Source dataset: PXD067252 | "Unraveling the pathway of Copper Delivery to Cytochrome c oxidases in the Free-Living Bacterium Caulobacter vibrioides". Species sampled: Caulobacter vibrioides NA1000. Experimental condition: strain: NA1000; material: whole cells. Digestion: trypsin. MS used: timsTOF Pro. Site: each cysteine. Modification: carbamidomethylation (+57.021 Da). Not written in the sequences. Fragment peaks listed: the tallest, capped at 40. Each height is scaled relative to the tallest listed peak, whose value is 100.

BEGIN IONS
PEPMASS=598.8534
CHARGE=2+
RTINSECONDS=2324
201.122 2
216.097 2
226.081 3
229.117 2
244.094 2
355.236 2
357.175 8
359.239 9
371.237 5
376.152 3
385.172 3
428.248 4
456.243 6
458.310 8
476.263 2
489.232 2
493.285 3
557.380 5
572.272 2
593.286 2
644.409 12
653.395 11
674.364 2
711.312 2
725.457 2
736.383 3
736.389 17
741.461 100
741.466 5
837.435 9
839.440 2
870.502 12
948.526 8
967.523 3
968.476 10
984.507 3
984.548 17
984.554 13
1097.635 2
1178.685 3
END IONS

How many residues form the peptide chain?
Residue count: 11.

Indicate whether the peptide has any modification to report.
No, nothing to report.

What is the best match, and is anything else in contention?
VLNEPSVVALR
Assignment confidence: confident, 99%

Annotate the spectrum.
int. NE-28	216.10
int. NE-18	226.08
int. NE	244.09
int. LNE	357.18
y(3)	359.24
y(7)^2	371.24
a(4)	428.25
b(4)	456.24
y(4)	458.31
y(5)	557.38
y(6)	644.41
y(7)	741.46
y(8)	870.50
y(9)-17	967.52
y(9)	984.55
y(10)	1097.64